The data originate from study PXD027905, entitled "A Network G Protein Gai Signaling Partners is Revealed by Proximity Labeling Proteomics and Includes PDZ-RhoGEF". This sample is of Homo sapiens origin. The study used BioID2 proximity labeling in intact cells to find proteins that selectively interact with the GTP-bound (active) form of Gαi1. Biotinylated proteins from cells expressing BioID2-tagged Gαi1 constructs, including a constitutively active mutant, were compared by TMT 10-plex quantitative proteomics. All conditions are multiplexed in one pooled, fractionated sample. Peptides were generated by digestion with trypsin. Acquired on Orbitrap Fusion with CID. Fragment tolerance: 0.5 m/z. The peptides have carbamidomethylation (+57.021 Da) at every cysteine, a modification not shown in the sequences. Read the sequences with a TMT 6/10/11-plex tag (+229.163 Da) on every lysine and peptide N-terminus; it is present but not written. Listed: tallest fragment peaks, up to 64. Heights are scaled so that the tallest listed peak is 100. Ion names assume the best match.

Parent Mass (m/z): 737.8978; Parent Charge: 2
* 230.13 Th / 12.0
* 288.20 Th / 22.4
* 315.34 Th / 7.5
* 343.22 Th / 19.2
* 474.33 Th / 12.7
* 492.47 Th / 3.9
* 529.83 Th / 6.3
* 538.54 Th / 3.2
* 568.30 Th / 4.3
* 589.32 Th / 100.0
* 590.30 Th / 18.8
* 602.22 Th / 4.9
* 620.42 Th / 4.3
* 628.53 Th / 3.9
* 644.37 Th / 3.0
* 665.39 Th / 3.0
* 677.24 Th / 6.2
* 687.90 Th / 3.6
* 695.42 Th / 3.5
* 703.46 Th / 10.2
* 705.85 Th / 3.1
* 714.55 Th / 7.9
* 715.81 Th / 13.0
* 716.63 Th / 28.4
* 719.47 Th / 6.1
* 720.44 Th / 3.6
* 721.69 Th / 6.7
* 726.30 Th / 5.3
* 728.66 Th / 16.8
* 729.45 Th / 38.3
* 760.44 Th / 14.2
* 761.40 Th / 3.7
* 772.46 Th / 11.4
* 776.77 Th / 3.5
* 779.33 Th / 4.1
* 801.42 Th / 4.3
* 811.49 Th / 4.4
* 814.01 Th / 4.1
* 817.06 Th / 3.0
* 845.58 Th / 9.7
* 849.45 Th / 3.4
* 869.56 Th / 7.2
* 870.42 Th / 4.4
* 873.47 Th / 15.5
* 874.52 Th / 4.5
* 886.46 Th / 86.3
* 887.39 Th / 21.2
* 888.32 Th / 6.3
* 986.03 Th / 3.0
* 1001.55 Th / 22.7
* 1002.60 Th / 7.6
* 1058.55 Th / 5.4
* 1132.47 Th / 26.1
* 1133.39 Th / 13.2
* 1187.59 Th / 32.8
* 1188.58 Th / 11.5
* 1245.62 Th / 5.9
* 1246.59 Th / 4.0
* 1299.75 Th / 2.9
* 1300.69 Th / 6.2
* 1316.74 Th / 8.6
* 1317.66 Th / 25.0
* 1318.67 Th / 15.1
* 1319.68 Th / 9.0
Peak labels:
y2 288.20
a1 315.34
b1 343.22
y4 or b2 474.33
b3 589.32
b3 isotope 590.30
b4 703.46
b5 760.44
b5 isotope 761.40
y7 772.46
y8-17 869.56
y8-17 isotope 870.42
b6 873.47
b6 isotope 874.52
y8 886.46
y8 isotope 887.39
y9 or b7 1001.55
b8 1058.55
y10 1132.47
y10 isotope 1133.39
b9 1187.59
b9 isotope 1188.58
b10 1300.69
Top hit: IMDNGIQGELR, probability 99%
Monoisotopic mass: 1473.7813 Da
Mass error: -0.1 ppm
Protein: Palmitoyltransferase ZDHHC5 (ZDHHC5, Q9C0B5)
Observed mass: 1473.781 Da
Order not shown by the fragments: M2-D3, Q7-G8